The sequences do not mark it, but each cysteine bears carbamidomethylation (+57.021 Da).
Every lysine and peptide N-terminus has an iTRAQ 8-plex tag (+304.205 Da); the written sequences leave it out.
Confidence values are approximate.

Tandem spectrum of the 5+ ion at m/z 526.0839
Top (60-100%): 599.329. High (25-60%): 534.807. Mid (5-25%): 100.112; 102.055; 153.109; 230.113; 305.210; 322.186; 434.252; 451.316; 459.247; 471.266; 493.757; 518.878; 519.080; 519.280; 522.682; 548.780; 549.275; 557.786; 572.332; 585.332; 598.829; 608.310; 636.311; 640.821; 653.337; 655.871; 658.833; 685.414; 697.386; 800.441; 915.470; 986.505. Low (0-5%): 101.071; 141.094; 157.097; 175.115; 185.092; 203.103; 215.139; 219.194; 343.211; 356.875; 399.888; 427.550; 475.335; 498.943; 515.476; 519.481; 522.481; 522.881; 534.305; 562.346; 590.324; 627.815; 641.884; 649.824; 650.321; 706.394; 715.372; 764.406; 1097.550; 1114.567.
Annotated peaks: 101.071 [immonium Q], 102.055 [immonium E], 185.092 [internal TT-H2O], 203.103 [internal TT], 215.139 [internal IT], 230.113 [internal TQ], 305.210 [cleaved tag], 322.186 [y2], 343.211 [y5++], 434.252 [b1], 459.247 [y3], 493.757 [y8++], 522.481 [p-H2O^5], 522.682 [p-NH3^5], 522.881 [p-NH3^5 13C], 534.807 [b4++], 548.780 [y9-H2O++], 549.275 [y9-NH3++], 557.786 [y9++], 562.346 [internal KE], 572.332 [y4], 590.324 [b5-H2O++], 599.329 [b5++], 608.310 [y10++], 636.311 [b3], 649.824 [y11-H2O++], 650.321 [y11-NH3++], 655.871 [b6++], 658.833 [y11++], 685.414 [y5], 697.386 [b7-H2O++], 706.394 [b7++], 715.372 [y12++], 764.406 [internal SDKE], 800.441 [y6], 915.470 [y7], 986.505 [y8], 1097.550 [y9-NH3], 1114.567 [y9]
Top candidate: ESDKEITTQADDLIHFR (prob. 0.99)
Modified residues: only the fixed ones | Chemical formula: C100[13C]14H184N30[15N]2O38 | Calculated mass: 2625.3860 Da | Error: -1.1 ppm | Matched intensity: 73% | Bonds covered: 14 of 16 | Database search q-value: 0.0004 | Protein's organism: Phaeodactylum tricornutum | Order not fixed by the main ion series: S2-D3, F16-R17

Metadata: The sample analysed here came from Phaeodactylum tricornutum. The sample: material: cells. Enzyme: trypsin. Instrument of acquisition: LTQ Orbitrap Velos.